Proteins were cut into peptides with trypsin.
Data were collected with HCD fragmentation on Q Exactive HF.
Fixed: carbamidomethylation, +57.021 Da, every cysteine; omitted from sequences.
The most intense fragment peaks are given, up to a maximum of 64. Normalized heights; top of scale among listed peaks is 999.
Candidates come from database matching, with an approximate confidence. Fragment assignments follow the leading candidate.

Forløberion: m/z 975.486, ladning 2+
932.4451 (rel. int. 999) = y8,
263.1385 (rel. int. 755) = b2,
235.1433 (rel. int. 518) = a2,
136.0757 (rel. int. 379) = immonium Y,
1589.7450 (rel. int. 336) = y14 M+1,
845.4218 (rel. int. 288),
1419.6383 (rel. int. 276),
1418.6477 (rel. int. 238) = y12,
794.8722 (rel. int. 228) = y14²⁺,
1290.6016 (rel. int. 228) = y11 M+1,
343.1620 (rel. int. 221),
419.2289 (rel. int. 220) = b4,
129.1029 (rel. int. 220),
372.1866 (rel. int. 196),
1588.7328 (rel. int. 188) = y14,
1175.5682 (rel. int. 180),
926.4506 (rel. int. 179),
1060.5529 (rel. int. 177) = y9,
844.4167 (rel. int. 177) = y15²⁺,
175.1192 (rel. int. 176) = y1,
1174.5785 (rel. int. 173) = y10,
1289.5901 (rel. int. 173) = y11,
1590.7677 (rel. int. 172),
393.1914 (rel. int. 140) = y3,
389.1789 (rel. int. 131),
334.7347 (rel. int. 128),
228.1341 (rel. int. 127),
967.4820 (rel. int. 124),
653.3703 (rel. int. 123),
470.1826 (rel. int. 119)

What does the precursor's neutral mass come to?
With 1.00728 as the proton mass, (m/z − 1.00728) × 2 = 1948.957 Da.

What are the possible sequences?
VYVGIEDNKPEAIESMR 0.99